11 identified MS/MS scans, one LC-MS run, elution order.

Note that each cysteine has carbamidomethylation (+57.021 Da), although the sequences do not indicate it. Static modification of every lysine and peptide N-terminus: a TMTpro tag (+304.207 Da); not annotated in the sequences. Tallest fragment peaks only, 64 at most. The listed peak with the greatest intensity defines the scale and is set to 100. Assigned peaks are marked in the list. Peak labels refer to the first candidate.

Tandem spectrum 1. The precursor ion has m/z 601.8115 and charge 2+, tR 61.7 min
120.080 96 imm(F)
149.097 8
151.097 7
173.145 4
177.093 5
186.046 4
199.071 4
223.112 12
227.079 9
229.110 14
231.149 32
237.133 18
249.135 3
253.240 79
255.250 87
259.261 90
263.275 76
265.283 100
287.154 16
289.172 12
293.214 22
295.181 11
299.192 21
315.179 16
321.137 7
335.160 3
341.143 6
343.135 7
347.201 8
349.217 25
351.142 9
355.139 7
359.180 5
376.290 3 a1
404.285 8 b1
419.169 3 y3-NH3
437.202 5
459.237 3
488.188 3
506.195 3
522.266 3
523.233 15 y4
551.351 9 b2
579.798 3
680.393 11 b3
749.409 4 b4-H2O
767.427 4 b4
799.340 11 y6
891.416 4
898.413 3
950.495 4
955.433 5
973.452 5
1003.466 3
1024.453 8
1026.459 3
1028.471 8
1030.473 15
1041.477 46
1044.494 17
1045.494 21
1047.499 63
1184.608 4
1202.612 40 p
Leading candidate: VFESTCR, probability 90%

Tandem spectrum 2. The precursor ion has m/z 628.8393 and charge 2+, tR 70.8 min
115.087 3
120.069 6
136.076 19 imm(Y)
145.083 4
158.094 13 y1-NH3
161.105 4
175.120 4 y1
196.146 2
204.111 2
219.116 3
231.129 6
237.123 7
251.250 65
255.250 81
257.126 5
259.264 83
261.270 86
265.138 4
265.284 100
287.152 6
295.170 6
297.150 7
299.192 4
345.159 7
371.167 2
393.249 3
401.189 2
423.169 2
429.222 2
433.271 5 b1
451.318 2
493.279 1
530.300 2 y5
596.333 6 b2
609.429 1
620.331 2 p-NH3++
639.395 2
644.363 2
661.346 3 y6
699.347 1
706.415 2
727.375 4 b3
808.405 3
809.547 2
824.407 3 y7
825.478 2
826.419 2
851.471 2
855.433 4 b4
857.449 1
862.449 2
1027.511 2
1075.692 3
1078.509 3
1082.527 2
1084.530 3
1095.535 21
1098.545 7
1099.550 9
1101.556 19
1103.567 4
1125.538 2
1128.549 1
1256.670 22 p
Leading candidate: QYMQLGGR, probability 90%

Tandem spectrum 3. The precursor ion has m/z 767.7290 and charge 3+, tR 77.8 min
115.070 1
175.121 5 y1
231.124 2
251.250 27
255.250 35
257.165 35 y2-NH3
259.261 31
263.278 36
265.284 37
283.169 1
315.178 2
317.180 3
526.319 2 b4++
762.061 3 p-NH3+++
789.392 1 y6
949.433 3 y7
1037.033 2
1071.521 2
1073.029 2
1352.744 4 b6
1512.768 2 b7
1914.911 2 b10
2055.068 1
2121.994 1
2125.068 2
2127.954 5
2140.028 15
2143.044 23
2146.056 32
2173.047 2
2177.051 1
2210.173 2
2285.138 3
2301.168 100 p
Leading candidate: KEGQWDCNQCLVR, probability 90%

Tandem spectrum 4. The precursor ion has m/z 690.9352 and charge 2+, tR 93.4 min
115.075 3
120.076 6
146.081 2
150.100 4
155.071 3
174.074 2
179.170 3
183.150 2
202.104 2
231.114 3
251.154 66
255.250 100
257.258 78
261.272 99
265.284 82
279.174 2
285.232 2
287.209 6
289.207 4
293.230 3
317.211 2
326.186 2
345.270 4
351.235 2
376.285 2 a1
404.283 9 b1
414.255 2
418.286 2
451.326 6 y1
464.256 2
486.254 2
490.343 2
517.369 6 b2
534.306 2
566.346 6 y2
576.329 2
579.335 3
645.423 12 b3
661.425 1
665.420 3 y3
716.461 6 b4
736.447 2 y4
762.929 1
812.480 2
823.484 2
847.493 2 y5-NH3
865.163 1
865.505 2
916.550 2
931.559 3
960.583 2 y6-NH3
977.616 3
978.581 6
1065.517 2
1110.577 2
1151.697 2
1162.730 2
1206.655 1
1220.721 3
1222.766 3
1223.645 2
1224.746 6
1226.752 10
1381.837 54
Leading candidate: VLQAVDK, probability 90%

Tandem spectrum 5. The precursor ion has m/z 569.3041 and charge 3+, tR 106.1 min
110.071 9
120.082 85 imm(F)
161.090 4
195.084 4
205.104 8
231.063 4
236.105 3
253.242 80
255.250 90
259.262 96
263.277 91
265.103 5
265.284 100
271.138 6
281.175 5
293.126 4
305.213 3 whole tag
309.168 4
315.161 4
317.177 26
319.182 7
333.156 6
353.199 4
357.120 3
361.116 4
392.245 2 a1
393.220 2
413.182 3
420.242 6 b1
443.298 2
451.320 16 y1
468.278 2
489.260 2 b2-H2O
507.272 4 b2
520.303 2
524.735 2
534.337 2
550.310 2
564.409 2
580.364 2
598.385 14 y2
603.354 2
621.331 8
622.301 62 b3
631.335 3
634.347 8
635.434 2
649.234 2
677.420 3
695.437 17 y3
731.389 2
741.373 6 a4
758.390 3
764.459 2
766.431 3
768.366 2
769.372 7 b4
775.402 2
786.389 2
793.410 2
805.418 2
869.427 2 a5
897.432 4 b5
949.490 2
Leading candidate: DSDFQNPFK, probability 99%

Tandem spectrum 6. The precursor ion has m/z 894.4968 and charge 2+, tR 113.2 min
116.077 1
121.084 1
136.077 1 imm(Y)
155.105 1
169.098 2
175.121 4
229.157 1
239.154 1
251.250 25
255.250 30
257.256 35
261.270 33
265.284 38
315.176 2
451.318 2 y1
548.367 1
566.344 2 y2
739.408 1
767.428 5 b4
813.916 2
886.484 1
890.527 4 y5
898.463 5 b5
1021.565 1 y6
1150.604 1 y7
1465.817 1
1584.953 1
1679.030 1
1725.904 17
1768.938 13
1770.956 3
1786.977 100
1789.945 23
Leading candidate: GYLEMPQVDK, probability 90%

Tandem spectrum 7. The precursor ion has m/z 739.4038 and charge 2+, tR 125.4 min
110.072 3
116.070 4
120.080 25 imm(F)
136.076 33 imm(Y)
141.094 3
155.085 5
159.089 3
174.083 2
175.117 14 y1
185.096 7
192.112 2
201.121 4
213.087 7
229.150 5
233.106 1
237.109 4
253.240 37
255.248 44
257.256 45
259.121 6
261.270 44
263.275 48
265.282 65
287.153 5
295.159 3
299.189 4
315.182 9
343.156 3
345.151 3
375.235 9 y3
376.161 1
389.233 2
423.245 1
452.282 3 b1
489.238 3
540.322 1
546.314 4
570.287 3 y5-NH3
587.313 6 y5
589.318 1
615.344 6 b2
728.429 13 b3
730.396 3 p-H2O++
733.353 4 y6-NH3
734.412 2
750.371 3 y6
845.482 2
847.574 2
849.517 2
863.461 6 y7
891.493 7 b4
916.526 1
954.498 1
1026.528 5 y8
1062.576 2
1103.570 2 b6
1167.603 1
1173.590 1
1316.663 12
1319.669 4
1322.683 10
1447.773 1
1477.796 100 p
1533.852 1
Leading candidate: FYLYPDISR, probability 85% or FYLYPDLSR, probability 10%
These differ only by I and L, which have the same mass.

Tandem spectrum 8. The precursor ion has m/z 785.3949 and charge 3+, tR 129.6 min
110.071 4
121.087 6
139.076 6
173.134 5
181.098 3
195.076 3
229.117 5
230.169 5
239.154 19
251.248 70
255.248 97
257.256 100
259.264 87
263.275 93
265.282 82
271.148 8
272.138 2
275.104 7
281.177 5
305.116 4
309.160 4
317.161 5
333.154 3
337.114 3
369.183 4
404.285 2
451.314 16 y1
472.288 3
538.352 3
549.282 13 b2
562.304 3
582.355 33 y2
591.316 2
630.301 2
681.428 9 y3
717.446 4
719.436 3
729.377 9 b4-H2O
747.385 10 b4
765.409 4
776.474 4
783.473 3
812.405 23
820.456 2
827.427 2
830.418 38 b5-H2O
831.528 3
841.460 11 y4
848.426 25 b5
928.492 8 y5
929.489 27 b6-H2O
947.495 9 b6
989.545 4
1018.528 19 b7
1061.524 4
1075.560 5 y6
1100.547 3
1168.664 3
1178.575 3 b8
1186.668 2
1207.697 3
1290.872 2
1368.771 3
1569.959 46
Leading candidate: EDPTTVACTFSCVMK, probability 99%

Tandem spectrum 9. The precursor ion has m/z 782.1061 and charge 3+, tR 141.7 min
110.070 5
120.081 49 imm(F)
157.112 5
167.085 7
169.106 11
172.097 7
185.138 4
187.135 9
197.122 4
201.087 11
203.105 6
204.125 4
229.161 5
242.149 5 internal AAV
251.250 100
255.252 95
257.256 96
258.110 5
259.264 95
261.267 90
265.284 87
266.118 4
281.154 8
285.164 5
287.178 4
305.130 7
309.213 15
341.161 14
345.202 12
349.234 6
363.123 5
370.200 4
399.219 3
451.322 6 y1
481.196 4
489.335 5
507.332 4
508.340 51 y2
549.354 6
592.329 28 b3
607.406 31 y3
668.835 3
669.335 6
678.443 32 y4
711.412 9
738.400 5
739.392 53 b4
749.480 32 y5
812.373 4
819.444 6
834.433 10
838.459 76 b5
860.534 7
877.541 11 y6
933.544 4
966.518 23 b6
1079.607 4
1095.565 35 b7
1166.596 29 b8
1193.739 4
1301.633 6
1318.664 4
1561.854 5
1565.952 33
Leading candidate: ASEFVQEASTLQAAVGK, probability 99%

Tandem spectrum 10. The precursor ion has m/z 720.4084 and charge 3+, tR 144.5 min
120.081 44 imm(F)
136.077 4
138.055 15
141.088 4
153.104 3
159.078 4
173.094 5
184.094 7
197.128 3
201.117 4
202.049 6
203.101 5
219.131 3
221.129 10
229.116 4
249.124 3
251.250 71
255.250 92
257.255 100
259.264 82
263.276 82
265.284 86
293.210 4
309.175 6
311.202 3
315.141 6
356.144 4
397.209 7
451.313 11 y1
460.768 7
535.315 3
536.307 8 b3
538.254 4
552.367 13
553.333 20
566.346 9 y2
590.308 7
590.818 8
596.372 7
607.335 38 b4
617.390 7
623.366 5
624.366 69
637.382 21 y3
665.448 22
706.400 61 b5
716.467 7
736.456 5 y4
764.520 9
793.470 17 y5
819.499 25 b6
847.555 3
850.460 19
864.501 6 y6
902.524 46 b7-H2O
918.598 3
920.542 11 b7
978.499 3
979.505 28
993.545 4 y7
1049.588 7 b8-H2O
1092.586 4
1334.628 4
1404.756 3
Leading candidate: SGSAVITFVEAGVADK, probability 99%
Probably mixed in: TFAPEEISAM[Oxidation]VLTK, 3+, precursor 721.07. Ions: 552.367 is y2 | 553.333 is b2 | 624.366 is b3 | 665.448 is y3 | 764.520 is y4 | 850.460 is b5 | 979.505 is b6 | 1092.586 is b7

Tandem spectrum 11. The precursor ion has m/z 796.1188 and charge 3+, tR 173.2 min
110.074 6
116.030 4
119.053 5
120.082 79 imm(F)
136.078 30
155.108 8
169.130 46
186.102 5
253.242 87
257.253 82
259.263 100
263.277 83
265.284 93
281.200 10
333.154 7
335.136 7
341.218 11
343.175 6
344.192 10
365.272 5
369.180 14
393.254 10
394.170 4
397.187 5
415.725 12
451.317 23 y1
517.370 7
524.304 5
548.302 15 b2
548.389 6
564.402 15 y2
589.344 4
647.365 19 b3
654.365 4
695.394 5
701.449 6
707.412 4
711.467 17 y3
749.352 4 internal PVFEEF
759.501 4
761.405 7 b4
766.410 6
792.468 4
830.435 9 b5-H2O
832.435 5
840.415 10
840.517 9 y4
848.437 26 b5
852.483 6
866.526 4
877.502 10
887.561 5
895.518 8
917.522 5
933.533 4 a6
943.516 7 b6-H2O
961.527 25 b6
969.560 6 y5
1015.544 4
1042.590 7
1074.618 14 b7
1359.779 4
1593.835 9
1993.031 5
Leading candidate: ENVNSLLPVFEEFLK, probability 99%

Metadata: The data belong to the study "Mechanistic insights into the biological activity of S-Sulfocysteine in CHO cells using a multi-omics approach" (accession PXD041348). The sample under study is from Cricetulus griseus. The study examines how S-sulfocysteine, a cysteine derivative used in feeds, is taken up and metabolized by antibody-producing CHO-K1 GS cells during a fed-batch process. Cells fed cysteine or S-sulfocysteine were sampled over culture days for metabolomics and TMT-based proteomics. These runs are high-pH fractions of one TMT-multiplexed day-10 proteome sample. Recorded for this sample: run type: fraction series; strain: CHO-K1 GS; material: cells; extract: tryptic peptides, high pH reversed-phase fraction; fraction: fraction 3. The proteins were cleaved with trypsin. Spectra from timsTOF Pro.